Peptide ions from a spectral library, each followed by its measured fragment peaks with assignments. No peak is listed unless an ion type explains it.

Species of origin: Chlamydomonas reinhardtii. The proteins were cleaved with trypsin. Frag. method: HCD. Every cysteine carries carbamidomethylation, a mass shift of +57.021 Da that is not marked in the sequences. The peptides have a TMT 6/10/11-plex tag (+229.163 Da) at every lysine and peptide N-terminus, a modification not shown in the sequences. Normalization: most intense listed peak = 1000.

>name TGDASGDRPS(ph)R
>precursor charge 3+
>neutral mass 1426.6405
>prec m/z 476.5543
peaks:
moz 112.0868; rel_int 226; assignment imm R-NH3
moz 157.1079; rel_int 71; assignment y1-H2O
moz 158.0917; rel_int 160; assignment y1-NH3
moz 175.1184; rel_int 712; assignment y1
moz 230.1694; rel_int 443; assignment tag ion
moz 249.1498; rel_int 486; assignment y4-H3PO4++
moz 331.2169; rel_int 105; assignment b1
moz 341.1918; rel_int 504; assignment y3-H3PO4
moz 388.2376; rel_int 143; assignment b2
moz 414.2079; rel_int 575; assignment y8-H3PO4++
moz 443.8931; rel_int 516; assignment parent-H3PO4+++
moz 497.2936; rel_int 76; assignment y4-H3PO4
moz 503.2631; rel_int 1000; assignment b3
moz 574.3014; rel_int 289; assignment b4
moz 661.3323; rel_int 72; assignment b5
moz 833.3804; rel_int 103; assignment b7
Certainty: 0.99